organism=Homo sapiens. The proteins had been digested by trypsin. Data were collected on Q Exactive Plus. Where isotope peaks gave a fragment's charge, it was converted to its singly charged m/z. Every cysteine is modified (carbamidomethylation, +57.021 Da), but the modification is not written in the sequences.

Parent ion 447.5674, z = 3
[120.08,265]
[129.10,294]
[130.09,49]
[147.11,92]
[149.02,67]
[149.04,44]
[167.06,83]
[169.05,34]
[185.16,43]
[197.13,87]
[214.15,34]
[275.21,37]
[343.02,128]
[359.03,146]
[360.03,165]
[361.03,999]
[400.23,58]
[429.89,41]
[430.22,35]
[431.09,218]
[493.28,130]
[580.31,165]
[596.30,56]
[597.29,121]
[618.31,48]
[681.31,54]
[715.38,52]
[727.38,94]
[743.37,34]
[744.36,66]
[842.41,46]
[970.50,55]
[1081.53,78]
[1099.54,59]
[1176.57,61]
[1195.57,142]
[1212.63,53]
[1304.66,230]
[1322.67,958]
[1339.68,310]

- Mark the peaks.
  y1 147.11, y2 275.21, y4 493.28, y5 580.31, y6 727.38, y7 842.41, y8 970.50, y9 1099.54, y10 1212.63, y1-H2O 129.10, y1-NH3 130.09, y9-H2O 1081.53, b5-H2O 596.30, b5-NH3 597.29, b6-H2O 743.37, b6-NH3 744.36, b10-H2O 1176.57, a2 214.15, immonium F 120.08

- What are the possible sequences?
  QLEKDFSSMKK
Est. probability: 0.99

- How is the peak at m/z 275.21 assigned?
  The ion y2 gives the peak at m/z 275.21; it corresponds to the last 2 residues (KK), charge 1+.

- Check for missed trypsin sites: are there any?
  Cleavage did not occur after K4 and K10; the total is 2.